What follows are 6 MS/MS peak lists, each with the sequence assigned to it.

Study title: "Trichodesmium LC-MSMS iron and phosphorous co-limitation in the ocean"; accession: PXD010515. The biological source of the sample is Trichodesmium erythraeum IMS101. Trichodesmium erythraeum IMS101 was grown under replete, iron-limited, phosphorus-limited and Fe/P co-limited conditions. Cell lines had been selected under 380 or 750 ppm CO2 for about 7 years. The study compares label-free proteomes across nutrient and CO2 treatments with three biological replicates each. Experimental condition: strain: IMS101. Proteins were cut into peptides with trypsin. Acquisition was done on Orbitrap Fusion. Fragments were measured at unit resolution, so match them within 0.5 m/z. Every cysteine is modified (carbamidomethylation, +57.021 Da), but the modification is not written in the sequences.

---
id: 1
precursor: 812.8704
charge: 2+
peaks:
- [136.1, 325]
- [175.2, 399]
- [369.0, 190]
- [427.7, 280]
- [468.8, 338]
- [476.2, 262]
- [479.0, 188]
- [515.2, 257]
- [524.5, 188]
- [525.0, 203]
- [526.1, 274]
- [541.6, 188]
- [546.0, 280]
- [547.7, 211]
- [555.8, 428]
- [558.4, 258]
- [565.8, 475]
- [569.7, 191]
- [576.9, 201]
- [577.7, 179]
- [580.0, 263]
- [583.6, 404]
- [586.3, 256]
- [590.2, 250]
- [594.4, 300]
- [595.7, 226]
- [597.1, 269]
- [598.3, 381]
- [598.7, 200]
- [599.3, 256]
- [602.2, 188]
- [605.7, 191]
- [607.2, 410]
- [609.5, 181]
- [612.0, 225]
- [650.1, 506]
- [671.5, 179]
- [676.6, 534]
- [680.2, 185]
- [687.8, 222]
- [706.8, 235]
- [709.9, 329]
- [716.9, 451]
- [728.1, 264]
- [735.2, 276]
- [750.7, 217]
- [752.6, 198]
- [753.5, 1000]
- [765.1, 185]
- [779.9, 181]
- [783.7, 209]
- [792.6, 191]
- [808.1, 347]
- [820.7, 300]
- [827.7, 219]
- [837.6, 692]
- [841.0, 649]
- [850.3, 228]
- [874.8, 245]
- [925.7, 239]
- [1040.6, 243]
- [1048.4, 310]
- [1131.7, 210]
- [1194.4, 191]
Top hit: AVQDSM[Oxidation]ELQMTAER [strong]
Precursor mass error: +1.8 ppm; Observed mass: 1623.726 Da
Annotated peaks: 175.2 -> y1, 476.2 -> y4, 590.2 -> y5-NH3, 607.2 -> y5, 728.1 -> y12^2, 735.2 -> y6, 1194.4 -> y10-NH3

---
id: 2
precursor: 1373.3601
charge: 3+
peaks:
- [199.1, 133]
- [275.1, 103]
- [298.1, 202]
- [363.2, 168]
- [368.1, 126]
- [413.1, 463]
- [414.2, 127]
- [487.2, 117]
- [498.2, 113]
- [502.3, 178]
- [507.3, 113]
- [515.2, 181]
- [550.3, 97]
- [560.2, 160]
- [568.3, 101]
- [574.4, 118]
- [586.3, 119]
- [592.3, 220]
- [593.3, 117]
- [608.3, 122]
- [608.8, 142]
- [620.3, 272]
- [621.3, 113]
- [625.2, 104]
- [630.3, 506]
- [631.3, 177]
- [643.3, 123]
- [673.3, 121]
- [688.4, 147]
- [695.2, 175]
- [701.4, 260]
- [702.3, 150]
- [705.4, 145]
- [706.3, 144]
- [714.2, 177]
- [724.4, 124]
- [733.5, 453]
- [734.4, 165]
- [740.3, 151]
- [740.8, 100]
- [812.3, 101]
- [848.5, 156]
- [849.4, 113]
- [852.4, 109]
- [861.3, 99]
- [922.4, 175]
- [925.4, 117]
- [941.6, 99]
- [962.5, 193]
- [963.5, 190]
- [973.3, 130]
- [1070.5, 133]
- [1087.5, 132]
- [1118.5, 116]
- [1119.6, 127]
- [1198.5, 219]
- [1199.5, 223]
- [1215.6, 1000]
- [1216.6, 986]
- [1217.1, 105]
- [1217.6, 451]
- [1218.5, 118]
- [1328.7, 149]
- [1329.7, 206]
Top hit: LLANAHLPGTDLTGAM[Oxidation]LPEADFYQAYLPGVNFAGANLQK [strong]
Precursor mass error: -0.8 ppm; Observed mass: 4117.058 Da
Annotated peaks: 199.1 -> a2, 275.1 -> y2, 298.1 -> b3, 502.3 -> y4, 608.3 -> y12^2, 620.3 -> b6, 621.3 -> b6 iso1, 630.3 -> y6, 631.3 -> y6 iso1, 701.4 -> y7, 702.3 -> y7 iso1, 705.4 -> a7, 733.5 -> b7, 734.4 -> b7 iso1, 848.5 -> y8, 962.5 -> y9, 1118.5 -> y11, 1215.6 -> y12, 1328.7 -> y13

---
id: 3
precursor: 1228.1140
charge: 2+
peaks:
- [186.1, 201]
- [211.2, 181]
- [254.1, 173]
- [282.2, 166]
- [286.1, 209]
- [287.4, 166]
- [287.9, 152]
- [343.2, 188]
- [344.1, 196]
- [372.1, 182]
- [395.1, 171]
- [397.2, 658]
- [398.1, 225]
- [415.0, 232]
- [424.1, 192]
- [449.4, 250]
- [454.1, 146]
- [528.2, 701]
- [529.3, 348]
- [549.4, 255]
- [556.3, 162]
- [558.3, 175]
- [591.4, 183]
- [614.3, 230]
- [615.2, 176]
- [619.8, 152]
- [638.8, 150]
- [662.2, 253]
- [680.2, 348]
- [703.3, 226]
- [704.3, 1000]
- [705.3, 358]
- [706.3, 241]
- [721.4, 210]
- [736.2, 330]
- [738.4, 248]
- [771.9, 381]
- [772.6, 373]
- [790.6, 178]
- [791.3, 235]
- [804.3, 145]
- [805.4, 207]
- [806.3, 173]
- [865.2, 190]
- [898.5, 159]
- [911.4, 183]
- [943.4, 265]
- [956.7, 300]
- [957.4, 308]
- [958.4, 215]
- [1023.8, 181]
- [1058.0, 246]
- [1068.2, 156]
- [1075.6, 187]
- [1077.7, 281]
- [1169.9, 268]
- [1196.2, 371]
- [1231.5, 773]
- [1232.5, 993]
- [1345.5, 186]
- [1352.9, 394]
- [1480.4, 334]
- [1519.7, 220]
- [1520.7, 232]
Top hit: ANTQLPLANTSLPAEETPTETEK [strong]
Precursor mass error: +0.4 ppm; Observed mass: 2454.213 Da
Annotated peaks: 186.1 -> b2, 397.2 -> b4-H2O, 415.0 -> b4, 528.2 -> b5, 704.3 -> y6, 705.3 -> y6 iso1, 721.4 -> b7-NH3, 738.4 -> b7, 791.3 -> b8-H2O, 805.4 -> y7, 1231.5 -> y11

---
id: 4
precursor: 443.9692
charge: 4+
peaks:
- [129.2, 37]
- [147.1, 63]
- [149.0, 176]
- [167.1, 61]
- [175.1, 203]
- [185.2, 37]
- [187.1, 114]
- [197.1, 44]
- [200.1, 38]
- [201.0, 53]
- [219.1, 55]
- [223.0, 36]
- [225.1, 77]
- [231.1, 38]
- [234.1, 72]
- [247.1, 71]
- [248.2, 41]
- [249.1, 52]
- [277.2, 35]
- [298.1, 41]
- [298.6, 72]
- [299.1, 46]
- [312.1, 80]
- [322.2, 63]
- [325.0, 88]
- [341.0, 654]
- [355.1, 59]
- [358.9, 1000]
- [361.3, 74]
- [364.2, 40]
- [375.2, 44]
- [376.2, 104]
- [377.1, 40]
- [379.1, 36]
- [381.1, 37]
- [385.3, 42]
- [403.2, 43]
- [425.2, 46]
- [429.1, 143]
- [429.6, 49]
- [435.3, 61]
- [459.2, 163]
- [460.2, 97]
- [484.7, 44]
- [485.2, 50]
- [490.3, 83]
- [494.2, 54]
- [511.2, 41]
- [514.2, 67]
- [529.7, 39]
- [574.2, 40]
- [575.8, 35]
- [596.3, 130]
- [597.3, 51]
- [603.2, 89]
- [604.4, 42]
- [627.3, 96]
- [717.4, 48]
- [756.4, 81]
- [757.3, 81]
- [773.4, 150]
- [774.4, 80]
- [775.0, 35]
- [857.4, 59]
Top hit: VFEINLAETCHFHR [very strong]
Precursor mass error: +0.7 ppm; Observed mass: 1771.848 Da
Annotated peaks: 175.1 -> y1, 219.1 -> a2, 247.1 -> b2, 312.1 -> y2, 358.9 -> b6^2, 376.2 -> b3, 429.1 -> y10^3 or y6^2, 459.2 -> y3, 596.3 -> y4, 597.3 -> y4 iso1, 603.2 -> b5, 604.4 -> b5 iso1, 756.4 -> y5, 857.4 -> y6

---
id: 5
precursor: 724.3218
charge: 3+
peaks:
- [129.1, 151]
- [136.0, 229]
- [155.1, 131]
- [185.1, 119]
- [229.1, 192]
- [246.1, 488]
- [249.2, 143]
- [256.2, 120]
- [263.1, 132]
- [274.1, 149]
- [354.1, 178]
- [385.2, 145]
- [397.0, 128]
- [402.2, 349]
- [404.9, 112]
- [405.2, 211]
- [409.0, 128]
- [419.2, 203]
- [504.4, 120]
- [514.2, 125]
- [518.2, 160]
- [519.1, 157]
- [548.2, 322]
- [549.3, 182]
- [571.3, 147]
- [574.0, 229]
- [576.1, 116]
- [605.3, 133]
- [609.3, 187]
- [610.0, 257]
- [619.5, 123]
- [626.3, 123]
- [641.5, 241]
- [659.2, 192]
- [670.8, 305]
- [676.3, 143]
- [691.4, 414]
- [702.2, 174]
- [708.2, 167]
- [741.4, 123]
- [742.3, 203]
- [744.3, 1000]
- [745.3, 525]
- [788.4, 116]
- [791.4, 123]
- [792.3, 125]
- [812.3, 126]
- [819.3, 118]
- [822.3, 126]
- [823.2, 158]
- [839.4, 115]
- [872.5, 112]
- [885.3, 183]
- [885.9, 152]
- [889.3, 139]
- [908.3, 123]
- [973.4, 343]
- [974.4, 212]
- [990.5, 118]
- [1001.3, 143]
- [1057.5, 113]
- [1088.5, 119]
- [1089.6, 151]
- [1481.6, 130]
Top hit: CLQAGCDDYDTKPVEFPR [very strong]
Precursor mass error: -1.1 ppm; Observed mass: 2169.944 Da
Annotated peaks: 136.0 -> Imm-Y, 246.1 -> a2, 274.1 -> b2, 385.2 -> b3-NH3, 402.2 -> b3, 419.2 -> y3, 548.2 -> y4, 626.3 -> y10^2, 741.4 -> y12^2, 744.3 -> y6, 745.3 -> y6 iso1, 812.3 -> b14^2 or y13-H2O^2, 872.5 -> y7, 885.3 -> y15^2, 973.4 -> y8, 974.4 -> y8 iso1, 1088.5 -> y9, 1481.6 -> y12

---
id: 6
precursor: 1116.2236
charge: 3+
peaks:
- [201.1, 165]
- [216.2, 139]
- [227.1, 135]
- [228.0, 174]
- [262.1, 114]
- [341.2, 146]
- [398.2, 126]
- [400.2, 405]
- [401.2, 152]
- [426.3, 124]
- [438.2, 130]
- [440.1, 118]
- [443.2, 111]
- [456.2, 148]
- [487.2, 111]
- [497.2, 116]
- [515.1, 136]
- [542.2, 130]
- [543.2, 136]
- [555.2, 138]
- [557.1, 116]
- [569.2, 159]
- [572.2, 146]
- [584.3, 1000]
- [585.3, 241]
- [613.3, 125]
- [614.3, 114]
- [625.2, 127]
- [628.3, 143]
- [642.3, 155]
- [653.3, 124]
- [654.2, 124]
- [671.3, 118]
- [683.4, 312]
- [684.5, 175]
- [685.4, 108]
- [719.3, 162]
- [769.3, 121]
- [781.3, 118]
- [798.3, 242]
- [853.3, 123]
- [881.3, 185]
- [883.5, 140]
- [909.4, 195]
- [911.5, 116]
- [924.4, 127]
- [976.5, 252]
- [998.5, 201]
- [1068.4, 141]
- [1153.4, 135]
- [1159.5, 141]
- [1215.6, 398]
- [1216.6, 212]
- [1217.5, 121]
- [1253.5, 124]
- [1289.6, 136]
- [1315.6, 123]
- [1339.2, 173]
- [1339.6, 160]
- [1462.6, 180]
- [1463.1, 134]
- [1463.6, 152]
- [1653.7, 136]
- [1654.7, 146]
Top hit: VQTNVEVALSMYDKDPEIVGCSIDVPSPGVK [very strong]
Precursor mass error: +0.5 ppm; Observed mass: 3345.649 Da
Annotated peaks: 228.0 -> b2, 400.2 -> y4, 401.2 -> y4 iso1, 443.2 -> b4, 456.2 -> y9^2, 487.2 -> y5, 542.2 -> b5, 584.3 -> y6, 585.3 -> y6 iso1, 653.3 -> b6-H2O, 654.2 -> b6-NH3, 671.3 -> b6, 683.4 -> y7, 684.5 -> y7 iso1, 798.3 -> y8, 911.5 -> y9, 998.5 -> y10, 1153.4 -> y21^2, 1215.6 -> y12, 1216.6 -> y12 iso1, 1253.5 -> y23^2, 1289.6 -> y24^2, 1653.7 -> y16, 1654.7 -> y16 iso1